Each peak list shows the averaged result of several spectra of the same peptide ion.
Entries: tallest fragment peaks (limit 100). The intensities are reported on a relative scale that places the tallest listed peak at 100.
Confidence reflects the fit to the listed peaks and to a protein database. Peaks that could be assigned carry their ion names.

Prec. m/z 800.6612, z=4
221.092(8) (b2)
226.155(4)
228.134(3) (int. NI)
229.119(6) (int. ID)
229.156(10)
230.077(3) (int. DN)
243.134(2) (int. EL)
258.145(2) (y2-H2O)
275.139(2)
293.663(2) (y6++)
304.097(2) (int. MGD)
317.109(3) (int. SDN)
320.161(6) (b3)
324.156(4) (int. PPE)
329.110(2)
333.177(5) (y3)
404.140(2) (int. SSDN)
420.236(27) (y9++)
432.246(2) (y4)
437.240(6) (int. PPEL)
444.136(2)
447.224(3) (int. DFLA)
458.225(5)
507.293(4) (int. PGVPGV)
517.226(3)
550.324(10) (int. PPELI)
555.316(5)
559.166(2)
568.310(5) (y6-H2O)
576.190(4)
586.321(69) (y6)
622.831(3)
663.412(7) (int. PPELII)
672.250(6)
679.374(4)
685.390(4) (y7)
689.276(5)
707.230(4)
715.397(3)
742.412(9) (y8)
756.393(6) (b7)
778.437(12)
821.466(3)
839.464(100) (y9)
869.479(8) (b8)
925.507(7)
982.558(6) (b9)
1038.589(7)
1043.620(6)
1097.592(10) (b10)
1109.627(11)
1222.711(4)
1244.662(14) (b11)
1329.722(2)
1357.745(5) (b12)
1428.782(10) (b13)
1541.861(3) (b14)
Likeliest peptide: YGVPPELIIDFLALMGDSSDNIPGVPGVGEK
Reliability: confident
Alternatives: none in contention
Mods: none
Molecular formula: C145H227N33O46S
Monoisotopic mass: 3198.6159 Da
Backbone bonds with an ion: 16 of 30
Organism: Escherichia coli
Order not shown by the fragments: Y1-G2, P4-L7, M15-I22, P26-G27, G29-K31

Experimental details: The specimen is from Escherichia coli. Fragmentation technique: HCD.